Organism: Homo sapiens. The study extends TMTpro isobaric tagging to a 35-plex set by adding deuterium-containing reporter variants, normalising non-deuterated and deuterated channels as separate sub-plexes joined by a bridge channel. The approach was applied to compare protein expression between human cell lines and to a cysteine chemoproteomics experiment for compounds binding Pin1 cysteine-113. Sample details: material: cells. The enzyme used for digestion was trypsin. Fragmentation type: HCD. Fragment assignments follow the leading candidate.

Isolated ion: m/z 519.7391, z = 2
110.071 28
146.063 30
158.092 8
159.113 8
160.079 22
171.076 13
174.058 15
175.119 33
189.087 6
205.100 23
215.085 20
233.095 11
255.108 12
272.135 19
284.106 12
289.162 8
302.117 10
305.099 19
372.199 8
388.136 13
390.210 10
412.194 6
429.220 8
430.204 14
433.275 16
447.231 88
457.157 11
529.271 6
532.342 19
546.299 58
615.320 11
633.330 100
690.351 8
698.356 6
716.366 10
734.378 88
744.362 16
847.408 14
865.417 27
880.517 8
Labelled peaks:
175.119	y1
289.162	y2
390.210	y3
447.231	y4
546.299	y5
633.330	y6
734.378	y7
865.417	y8
174.058	b1
305.099	b2
158.092	y1-NH3
272.135	y2-NH3
372.199	y3-H2O
429.220	y4-H2O
430.204	y4-NH3
529.271	y5-NH3
615.320	y6-H2O
716.366	y7-H2O
847.408	y8-H2O
388.136	b3-H2O
146.063	a1
171.076	int TS-H2O
189.087	int TS
205.100	int MT-CO
215.085	int MT-H2O
233.095	int MT
Rank 1: [+42.0106]-MMTSVGTNR
Probability: 99%
Formula: C40H71N13O15S2
Theoretical neutral mass: 1037.4634 Da
Precursor error: +0.2 ppm
Share of listed intensity explained: 78%
Protein match: Ubiquitin-associated protein 2-like (UBAP2L, Q14157)
Organism: Homo sapiens
Precursor neutral mass: 1037.464 Da
Order not fixed by the main ion series: none